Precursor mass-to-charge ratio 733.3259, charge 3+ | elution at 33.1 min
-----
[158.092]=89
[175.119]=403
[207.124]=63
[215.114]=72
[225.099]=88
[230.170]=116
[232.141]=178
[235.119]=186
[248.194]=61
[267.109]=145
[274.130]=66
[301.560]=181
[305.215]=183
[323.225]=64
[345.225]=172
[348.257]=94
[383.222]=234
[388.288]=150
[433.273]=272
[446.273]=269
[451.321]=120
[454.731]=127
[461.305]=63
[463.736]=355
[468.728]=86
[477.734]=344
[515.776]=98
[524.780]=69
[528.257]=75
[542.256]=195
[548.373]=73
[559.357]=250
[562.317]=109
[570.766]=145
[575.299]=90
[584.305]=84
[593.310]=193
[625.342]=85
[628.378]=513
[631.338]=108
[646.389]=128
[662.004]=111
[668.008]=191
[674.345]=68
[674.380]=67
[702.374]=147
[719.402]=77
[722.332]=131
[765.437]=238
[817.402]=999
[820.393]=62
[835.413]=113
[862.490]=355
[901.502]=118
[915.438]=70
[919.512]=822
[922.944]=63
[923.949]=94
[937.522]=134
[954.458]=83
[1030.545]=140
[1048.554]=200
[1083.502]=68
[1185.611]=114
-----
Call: [+304.2071]-QES[+79.9663]ADHEGPHS[+79.9663]LTLGR, probability 0.99
Formula: C79[13C]7H139N25[15N]2O36P2 | Error: +1.4 ppm | Share of listed intensity explained: 66% | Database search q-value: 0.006 | Source protein: Spectrin beta chain (Sptbn4, Q8VIE5) | Protein's organism: Mus musculus | Measured neutral mass: 2196.956 Da | Residues whose order the peaks leave open: S3-S11
Assignments:
- 158.092: y1-NH3
- 175.119: y1
- 207.124: int PH-CO
- 215.114: y2-NH3
- 232.141: y2
- 235.119: int PH
- 267.109: int HE
- 305.215: intact tag
- 345.225: y3
- 383.222: y7-H3PO4(2+)
- 433.273: b1
- 446.273: y4
- 477.734: b6-H3PO4(2+)
- 524.780: y10-H3PO4(2+)
- 542.256: b7-H3PO4(2+)
- 559.357: y5
- 562.317: b2
- 570.766: b8-H3PO4(2+)
- 593.310: y11-H3PO4(2+)
- 628.378: y6-H3PO4
- 631.338: b3-H3PO4
- 702.374: b4-H3PO4
- 765.437: y7-H3PO4
- 817.402: b5-H3PO4
- 862.490: y8-H3PO4
- 919.512: y9-H3PO4
- 954.458: b6-H3PO4
- 1048.554: y10-H3PO4
- 1083.502: b7-H3PO4
- 1185.611: y11-H3PO4

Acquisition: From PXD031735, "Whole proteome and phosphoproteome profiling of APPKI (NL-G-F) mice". Source organism: Mus musculus. The sample: material: brain. Protein cleavage by trypsin. Tandem mass spectra were obtained on Q Exactive HF by means of HCD fragmentation.